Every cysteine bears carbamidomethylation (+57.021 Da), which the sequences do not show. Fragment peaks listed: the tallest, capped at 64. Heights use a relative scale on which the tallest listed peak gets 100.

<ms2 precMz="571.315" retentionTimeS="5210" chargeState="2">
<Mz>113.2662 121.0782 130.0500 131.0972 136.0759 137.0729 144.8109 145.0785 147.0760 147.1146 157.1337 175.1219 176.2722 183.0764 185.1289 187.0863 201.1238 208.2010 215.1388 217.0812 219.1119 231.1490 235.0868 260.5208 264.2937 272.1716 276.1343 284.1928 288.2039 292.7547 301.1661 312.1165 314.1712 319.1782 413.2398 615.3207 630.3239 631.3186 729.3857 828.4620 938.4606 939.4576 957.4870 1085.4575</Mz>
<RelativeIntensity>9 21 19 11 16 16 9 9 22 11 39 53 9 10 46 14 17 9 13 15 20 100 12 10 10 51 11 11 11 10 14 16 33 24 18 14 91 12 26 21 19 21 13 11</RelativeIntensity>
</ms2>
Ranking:
1. ALEVVPTEQR	99%
Molecular formula: C49H84N14O17; Bonds covered: 5 of 9; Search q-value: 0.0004; From protein: Apyrase (LOC112276123, A9RHV6); Location: 130-139; Species: Physcomitrium patens; Neutral mass: 1140.615 Da
Interpreted peaks: y1 (175.1219), y5 (630.3239), y6 (729.3857), y7 (828.4620), y8 (957.4870), b2 (185.1289), b3 (314.1712), b4 (413.2398), a2 (157.1337)

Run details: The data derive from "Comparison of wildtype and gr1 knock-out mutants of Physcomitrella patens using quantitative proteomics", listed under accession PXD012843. The biological source of the sample is Physcomitrium patens. Sample conditions: material: protonema; treatment: high light; time: 1 h; mixed genotypes: wild type background (plastid roGFP2 sensor line) and gr1 knockout. For digestion, trypsin was used. Setup: Q Exactive, HCD.